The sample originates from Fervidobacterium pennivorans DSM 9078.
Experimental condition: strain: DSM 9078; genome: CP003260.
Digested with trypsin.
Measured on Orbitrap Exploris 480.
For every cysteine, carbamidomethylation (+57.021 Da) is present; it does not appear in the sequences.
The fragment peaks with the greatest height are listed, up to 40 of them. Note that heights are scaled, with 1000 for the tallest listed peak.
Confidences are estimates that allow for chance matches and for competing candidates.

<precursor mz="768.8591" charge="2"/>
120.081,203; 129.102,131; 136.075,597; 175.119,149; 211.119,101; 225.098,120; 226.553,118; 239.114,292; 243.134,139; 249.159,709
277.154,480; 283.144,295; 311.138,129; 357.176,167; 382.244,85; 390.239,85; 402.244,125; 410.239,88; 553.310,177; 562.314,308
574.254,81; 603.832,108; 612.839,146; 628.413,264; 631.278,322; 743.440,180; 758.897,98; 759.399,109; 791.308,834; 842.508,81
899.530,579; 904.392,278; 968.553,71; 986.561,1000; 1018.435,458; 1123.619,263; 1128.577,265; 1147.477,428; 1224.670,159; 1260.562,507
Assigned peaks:
- y(1), 175.119
- y(6), 574.254
- y(7), 631.278
- y(8), 791.308
- y(9), 904.392
- y(10), 1018.435
- y(11), 1147.477
- y(12), 1260.562
- b(2), 277.154
- b(3), 390.239
- a(2), 249.159
- LE internal, 243.134
- LEN internal, 357.176
- Y immonium, 136.075
Candidate peptides: {"YILENICGGTSN(-nh3)GR": 0.70}
Measured neutral mass: 1535.704 Da